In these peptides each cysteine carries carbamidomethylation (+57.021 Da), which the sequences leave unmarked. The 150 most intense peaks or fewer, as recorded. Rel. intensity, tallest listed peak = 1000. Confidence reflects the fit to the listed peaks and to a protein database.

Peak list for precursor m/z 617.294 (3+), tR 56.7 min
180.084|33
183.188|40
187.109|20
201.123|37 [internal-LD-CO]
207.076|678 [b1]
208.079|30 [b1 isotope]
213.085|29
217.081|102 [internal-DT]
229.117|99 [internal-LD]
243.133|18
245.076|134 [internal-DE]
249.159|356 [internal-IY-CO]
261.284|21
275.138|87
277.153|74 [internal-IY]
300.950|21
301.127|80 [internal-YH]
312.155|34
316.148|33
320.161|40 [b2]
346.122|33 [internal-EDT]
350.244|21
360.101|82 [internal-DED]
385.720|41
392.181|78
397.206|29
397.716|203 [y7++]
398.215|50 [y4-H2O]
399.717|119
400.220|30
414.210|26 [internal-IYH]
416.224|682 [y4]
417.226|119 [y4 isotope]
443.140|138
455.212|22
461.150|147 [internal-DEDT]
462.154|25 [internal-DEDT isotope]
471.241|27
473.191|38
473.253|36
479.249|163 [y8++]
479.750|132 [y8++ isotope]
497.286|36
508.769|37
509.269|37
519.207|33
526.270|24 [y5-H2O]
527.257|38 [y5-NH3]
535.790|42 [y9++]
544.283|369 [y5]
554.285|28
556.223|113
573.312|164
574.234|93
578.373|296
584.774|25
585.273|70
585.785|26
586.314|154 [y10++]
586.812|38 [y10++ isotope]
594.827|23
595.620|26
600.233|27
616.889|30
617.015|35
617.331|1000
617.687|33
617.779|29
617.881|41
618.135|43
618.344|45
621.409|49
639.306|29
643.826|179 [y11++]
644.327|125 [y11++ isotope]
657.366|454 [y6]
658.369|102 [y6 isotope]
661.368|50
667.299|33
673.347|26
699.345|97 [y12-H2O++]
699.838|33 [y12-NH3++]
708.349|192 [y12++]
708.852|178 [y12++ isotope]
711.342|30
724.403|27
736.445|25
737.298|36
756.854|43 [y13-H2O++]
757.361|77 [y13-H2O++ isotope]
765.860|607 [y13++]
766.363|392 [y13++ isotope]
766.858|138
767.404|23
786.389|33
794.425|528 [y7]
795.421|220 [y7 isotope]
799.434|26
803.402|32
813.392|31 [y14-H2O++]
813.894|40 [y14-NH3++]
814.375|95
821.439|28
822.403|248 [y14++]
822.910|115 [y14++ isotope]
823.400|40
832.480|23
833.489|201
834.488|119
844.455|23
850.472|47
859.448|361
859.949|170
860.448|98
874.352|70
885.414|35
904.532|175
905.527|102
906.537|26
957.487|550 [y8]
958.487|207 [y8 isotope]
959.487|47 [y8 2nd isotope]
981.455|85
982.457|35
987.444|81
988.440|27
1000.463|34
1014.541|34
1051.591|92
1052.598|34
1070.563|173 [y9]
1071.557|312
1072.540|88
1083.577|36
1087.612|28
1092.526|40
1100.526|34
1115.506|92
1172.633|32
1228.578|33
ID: [+43.0058]-YLDEDTIYHLQPSGR, probability 0.99
Mods: carbamylation on the N-terminus
Monoisotopic mass: 1848.8642 Da
Matched intensity: 57%
Protein match: S-adenosylmethionine synthase isoform type-2 (MAT2A, P31153)
Position in protein: 235-249
Measured neutral mass: 1848.860 Da

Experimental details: Species of origin: Homo sapiens. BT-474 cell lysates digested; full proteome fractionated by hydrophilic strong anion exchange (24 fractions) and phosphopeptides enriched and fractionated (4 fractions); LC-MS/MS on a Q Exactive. The sample: strain: BT-474; material: cultured breast cancer cells; extract: full proteome, hydrophilic strong anion exchange fractionation; fraction: 23. Digestion protease: trypsin. Fragmentation was carried out by HCD.